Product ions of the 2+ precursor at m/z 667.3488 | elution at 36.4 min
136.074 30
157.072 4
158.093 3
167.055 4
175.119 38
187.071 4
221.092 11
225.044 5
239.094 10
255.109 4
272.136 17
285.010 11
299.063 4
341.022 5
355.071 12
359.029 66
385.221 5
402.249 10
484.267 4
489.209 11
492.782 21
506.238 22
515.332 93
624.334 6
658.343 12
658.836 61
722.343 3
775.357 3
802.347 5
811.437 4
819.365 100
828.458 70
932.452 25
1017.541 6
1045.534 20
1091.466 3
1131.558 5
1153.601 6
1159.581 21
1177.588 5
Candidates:
1. YGERPTDILNR	99%
PTMs: none
Formula: C57H92N18O19
Calculated monoisotopic mass: 1332.6786 Da
Error: +3.3 ppm
Intensity explained: 80%
Bond coverage: 7 of 10
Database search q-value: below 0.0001
Source protein: Protein-export membrane protein SecG (BruAb1_1143, Q57D02)
Taxon: Brucella abortus
Measured neutral mass: 1332.683 Da
Stretches of unproven order: Y1-G2, P5-D7
Peaks accounted for:
136.074 → imm Y
158.093 → y(1)-NH3
175.119 → y(1)
187.071 → internal-GE
221.092 → b(2)
272.136 → y(2)-NH3
385.221 → y(3)-NH3
402.249 → y(3)
484.267 → y(8)-NH3^2
489.209 → b(4)-NH3
492.782 → y(8)^2
506.238 → b(4)
515.332 → y(4)
658.343 → prec-H2O^2
658.836 → prec-NH3^2
802.347 → b(7)-NH3
811.437 → y(7)-NH3
819.365 → b(7)
828.458 → y(7)
932.452 → b(8)
1017.541 → a(9)
1045.534 → b(9)
1153.601 → y(10)-NH3
1159.581 → b(10)

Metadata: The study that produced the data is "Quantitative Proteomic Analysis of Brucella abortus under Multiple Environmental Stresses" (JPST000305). organism=Brucella abortus. The protein sample was treated with trypsin for digestion. MS instrument: Q Exactive.